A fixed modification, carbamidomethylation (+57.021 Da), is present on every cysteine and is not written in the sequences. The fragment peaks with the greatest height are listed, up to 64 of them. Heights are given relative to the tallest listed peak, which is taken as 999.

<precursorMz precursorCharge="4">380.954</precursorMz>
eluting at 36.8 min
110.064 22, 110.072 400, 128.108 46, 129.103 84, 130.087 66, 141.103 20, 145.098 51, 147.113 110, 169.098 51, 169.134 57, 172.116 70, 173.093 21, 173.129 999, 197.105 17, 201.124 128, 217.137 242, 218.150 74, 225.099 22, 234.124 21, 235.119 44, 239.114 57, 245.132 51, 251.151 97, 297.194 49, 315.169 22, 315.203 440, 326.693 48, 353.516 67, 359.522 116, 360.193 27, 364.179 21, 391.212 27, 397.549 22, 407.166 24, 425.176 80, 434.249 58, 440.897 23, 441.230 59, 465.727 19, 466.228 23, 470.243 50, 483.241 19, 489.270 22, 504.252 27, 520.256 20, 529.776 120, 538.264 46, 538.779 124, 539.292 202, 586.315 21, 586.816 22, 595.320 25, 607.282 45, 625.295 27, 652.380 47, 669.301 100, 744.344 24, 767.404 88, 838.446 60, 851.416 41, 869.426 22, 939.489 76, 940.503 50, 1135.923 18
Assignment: SLMLHTADISHPAK (99%)
Modifications: none
Share of listed intensity explained: 82%
Bond coverage: 11 of 13
Protein match: Dual specificity calcium/calmodulin-dependent 3',5'-cyclic nucleotide phosphodiesterase 1C (PDE1C, Q14123)
Location: 369-382
Residues the ladder does not order: S1-L2, S10-H11
What each peak is: 110.072 [Imm-H]; 129.103 [y1-H2O]; 130.087 [y1-NH3]; 141.103 [internal PA-CO]; 145.098 [internal TA-CO]; 147.113 [y1]; 169.098 [internal PA]; 173.093 [internal TA]; 173.129 [a2]; 197.105 [internal SH-CO]; 201.124 [b2]; 217.137 [internal LM-CO]; 218.150 [y2]; 225.099 [internal SH]; 235.119 [internal HP]; 239.114 [internal HT]; 245.132 [internal LM]; 251.151 [internal LH]; 297.194 [y3-H2O]; 315.203 [y3]; 326.693 [y6++]; 359.522 [y10+++]; 425.176 [internal HTAD]; 434.249 [y4-H2O]; 440.897 [y12+++]; 470.243 [y9++]; 483.241 [internal MLHT]; 529.776 [y10-H2O++]; 538.779 [y10++]; 539.292 [y5]; 586.315 [y11-H2O++]; 586.816 [y11-H2O++ M+1]; 595.320 [y11++]; 652.380 [y6]; 767.404 [y7]; 838.446 [y8]; 851.416 [b8-H2O]; 869.426 [b8]; 939.489 [y9]

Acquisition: The sample was prepared from Homo sapiens. The spectra were recorded with HCD fragmentation.